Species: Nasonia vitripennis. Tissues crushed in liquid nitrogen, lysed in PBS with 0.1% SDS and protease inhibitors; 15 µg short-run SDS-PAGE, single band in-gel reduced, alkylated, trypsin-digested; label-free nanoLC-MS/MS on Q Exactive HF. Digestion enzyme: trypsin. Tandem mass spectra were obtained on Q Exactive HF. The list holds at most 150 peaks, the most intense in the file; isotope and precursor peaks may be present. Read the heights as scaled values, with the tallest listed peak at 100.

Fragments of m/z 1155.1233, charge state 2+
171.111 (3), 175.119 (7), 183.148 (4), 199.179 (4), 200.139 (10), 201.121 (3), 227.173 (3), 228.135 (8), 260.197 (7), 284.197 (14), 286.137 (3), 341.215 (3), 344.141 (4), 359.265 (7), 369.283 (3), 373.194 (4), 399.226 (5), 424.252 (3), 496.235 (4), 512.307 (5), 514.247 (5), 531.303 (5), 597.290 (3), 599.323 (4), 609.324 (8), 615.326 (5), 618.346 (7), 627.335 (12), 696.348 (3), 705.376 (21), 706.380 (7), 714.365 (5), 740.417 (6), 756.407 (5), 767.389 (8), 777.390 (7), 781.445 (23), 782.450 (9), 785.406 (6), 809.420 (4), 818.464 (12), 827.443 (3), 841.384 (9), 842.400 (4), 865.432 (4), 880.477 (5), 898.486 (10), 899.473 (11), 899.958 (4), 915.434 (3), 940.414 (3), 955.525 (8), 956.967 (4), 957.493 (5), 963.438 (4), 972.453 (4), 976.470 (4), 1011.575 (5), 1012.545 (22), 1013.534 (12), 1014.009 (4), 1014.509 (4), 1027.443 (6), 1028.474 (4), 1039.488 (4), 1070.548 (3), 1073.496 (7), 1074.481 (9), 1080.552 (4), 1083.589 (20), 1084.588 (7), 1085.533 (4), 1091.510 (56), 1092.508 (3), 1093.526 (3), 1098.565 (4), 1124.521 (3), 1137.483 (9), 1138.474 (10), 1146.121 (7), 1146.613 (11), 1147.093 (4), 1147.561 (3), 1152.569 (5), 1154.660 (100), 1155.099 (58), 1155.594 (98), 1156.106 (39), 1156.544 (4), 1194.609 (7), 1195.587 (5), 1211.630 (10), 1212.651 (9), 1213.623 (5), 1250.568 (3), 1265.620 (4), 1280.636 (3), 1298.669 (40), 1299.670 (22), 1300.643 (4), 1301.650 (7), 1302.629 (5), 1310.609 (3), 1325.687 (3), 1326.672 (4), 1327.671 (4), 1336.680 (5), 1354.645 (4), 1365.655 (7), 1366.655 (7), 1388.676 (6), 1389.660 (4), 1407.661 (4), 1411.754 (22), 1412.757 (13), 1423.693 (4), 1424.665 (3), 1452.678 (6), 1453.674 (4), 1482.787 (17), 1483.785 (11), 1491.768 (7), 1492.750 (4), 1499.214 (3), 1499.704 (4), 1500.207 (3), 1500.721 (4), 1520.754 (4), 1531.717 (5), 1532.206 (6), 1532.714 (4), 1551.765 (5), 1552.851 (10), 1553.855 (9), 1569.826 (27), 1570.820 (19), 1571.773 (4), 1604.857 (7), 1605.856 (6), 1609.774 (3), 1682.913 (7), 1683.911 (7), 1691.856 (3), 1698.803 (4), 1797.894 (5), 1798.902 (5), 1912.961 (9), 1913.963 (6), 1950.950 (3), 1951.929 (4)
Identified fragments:
1298.669 → y13
1569.826 → y16
1012.545 → y10
1299.670 → y13 M+1
1411.754 → y14
705.376 → y7
1083.589 → y11
1570.820 → y16 M+1
1482.787 → y15
284.197 → b3
1412.757 → y14 M+1
818.464 → y8
627.335 → b6
1013.534 → y20²⁺
1146.613 → precursor-NH3²⁺
1483.785 → y15 M+1
899.473 → y18²⁺
1211.630 → y12
898.486 → b9
1912.961 → y19
955.525 → y9
609.324 → b6-H2O
618.346 → y6
1084.588 → y11 M+1
1194.609 → y12-NH3
706.380 → y7 M+1
260.197 → y2
359.265 → y3
1682.913 → y17
1146.121 → precursor-H2O²⁺
1604.857 → b16
1491.768 → b15
1683.911 → y17 M+1
1913.963 → y19 M+1
740.417 → b7
785.406 → y16²⁺
1605.856 → b16 M+1
880.477 → b9-H2O
512.307 → b5
399.226 → int. GLLD
1011.575 → b10
199.179 → int. LL-CO
1098.565 → y22²⁺
827.443 → b8
1950.950 → b20
201.121 → int. LS
171.111 → b2
227.173 → int. LL
Top candidate: LGLLDDLSALSQAGHISSGDVLK
Reliability: 99%
Also possible: none in contention
Molecular formula: C100H169N27O35 | Theoretical neutral mass: 2308.2274 Da | Precursor error: +2.0 ppm | Matched intensity: 37% | Cleavages seen: 19 of 22 | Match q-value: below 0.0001 | Observed mass: 2308.232 Da | Residues the ladder does not order: S18-D20, L22-K23